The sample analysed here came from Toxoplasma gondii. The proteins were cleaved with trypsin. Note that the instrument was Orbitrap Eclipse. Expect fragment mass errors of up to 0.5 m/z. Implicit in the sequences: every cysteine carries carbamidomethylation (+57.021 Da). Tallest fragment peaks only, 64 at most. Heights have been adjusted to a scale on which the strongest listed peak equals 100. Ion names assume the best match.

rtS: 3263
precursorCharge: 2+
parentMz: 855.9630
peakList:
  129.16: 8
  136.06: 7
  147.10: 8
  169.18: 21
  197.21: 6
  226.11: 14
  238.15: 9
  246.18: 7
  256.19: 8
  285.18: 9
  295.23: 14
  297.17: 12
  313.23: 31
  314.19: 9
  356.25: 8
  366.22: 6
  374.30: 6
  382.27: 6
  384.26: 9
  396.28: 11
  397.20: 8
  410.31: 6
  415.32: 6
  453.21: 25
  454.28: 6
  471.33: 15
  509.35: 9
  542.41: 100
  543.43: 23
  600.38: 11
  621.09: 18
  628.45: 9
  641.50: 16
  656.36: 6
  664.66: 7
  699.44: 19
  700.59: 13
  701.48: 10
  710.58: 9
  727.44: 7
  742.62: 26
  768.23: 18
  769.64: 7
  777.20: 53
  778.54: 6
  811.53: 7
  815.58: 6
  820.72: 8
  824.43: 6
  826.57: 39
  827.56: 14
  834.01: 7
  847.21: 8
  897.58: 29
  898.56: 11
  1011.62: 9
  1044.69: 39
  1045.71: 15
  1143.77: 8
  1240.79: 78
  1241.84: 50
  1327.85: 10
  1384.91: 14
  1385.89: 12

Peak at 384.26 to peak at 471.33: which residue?
A gap of 87.07 fits serine (S), residue mass 87.03.

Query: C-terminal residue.
It is lysine (K).

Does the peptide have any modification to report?
None to report.

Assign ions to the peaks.
y(1)-H2O at 129.16, y(1) at 147.10, b(3)-H2O at 238.15, y(2) at 246.18, b(3) at 256.19, b(5)-H2O at 366.22, y(3) at 374.30, b(5) at 384.26, b(6)-H2O at 453.21, b(6) at 471.33, y(5) at 542.41, y(5) iso1 at 543.43, y(12) 2+ at 621.09, y(6) at 641.50, y(13) 2+ at 664.66, y(16)-H2O 2+ at 768.23, y(7) at 769.64, y(16) 2+ at 777.20, y(17)-H2O 2+ at 811.53, y(17) 2+ at 820.72, y(8) at 826.57, y(8) iso1 at 827.56, precursor-H2O 2+ at 847.21, y(9) at 897.58, y(9) iso1 at 898.56, y(10) at 1044.69, y(10) iso1 at 1045.71, y(11) at 1143.77, y(12) at 1240.79, y(12) iso1 at 1241.84, y(13) at 1327.85, y(14) at 1384.91, y(14) iso1 at 1385.89

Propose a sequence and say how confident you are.
ASPAGSPVFAGQVPAQVK [almost certain, 99%]